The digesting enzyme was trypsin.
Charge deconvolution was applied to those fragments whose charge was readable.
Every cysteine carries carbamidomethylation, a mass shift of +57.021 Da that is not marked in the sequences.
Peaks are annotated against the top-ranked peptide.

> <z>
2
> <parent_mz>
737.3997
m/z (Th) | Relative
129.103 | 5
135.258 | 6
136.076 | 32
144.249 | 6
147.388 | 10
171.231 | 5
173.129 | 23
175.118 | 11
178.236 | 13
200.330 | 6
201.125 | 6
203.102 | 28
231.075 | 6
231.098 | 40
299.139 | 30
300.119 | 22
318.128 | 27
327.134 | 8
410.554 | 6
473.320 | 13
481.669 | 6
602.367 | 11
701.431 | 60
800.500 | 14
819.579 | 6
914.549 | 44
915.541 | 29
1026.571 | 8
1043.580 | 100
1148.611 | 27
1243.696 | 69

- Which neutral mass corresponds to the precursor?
  From (m/z − 1.00728) × 2 we get 1472.785 Da.

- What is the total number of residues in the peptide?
  13 residues long.

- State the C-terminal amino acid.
  That is arginine (R).

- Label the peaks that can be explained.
  175.118 y1 +R, 473.320 y4 +GLK, 602.367 y5 +E, 701.431 y6 +V, 800.500 y7 +V, 914.549 y8 +N, 1043.580 y9 +E, 1243.696 y11 +SI, 231.098 b2 +TE, 318.128 b3 +S, 1026.571 y9-NH3, 300.119 b3-H2O, 203.102 a2, 173.129 int SI-CO, 201.125 int SI

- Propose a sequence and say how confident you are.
  TESIENVVEGLKR (99%)